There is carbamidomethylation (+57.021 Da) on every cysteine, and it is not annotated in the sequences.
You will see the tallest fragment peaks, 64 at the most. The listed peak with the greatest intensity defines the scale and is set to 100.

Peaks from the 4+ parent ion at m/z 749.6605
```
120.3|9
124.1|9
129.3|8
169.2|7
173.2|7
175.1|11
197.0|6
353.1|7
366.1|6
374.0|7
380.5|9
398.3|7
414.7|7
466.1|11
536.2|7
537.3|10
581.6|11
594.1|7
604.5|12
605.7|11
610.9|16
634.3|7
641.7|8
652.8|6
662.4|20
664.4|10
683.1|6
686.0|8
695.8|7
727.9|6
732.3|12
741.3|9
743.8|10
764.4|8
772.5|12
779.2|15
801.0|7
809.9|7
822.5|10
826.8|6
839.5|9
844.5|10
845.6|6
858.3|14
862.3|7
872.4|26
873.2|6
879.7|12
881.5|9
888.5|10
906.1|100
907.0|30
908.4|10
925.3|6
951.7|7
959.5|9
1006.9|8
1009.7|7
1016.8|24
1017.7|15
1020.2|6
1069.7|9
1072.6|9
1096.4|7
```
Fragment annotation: 175.1 y1, 872.4 y8, 772.5 y14 2+, 801.0 y15 2+, 906.1 y17 2+, 604.5 y17 3+, 1020.2 y19 2+, 1069.7 y20 2+, 353.1 b3, 466.1 b4, 662.4 b6, 858.3 b8, 1072.6 b10, 741.3 b7-H2O, 197.0 a2, 634.3 a6, 873.2 y8 M+1
Proposed sequence: SHQIPVPVVDLPLGATEDRVVGALDLER
Estimated probability: 0.99
Chemical formula: C132H219N37O42; Precursor mass error: -0.3 ppm; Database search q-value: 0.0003; Protein: Mg-protoporphyrin IX chelatase (bchI, A0AAX3W8N2); Residues: 84-111; Organism: Methylorubrum extorquens; Precursor neutral mass: 2994.613 Da

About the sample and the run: The sample is from Methylorubrum extorquens PA1. Conditions of this sample: strain: PA1; material: bacterial cells. Digestion of the proteins employed trypsin. For these measurements the instrument was Orbitrap Fusion and fragmentation was done by HCD. The fragment scans are low resolution (about ±0.5 m/z).